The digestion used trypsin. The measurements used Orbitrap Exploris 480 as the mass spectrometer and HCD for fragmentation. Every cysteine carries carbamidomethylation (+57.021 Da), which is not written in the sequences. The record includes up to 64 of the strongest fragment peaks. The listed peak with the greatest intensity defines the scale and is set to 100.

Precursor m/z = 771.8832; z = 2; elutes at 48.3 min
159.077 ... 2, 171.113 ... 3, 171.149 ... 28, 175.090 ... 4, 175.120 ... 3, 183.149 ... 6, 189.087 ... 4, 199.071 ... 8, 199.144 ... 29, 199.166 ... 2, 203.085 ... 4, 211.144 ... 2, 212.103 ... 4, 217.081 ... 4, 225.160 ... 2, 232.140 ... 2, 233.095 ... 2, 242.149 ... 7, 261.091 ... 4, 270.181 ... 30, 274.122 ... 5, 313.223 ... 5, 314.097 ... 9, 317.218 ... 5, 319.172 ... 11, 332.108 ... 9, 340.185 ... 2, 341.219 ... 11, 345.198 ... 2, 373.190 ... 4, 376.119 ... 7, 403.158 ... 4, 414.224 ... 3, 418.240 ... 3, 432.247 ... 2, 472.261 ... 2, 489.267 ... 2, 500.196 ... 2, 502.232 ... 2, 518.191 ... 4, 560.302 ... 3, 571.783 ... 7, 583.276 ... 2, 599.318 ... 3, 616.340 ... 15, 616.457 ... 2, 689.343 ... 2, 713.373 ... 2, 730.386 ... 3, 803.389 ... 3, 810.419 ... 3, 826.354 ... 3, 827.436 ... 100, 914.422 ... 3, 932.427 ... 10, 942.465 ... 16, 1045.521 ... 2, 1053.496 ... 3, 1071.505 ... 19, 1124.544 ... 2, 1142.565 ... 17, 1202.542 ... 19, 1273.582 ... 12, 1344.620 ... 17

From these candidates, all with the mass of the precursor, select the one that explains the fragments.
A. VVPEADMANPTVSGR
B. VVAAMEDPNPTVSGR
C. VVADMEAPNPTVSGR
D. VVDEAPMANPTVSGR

B, i.e. VVAAMEDPNPTVSGR. Number of matched b and y ions: 8 for A, 17 for B, 12 for C and 8 for D.

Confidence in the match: confident
Peak identities: internal VA 171.113; a2 171.149; internal AM-CO 175.090; y1 175.120; b2 199.144; internal AM 203.085; internal PN 212.103; y2 232.140; internal ME-CO 233.095; internal VAA 242.149; internal ME 261.091; b3 270.181; internal AAM 274.122; a4 313.223; y3 319.172; b4 341.219; internal VAAM 373.190; internal MED 376.119; y8(2+) 414.224; y4 418.240; b5 472.261; y6-NH3 599.318; y6 616.340; y7 730.386; y8 827.436; y9 942.465; y10-H2O 1053.496; y10 1071.505; y11 1202.542; y12 1273.582; y13 1344.620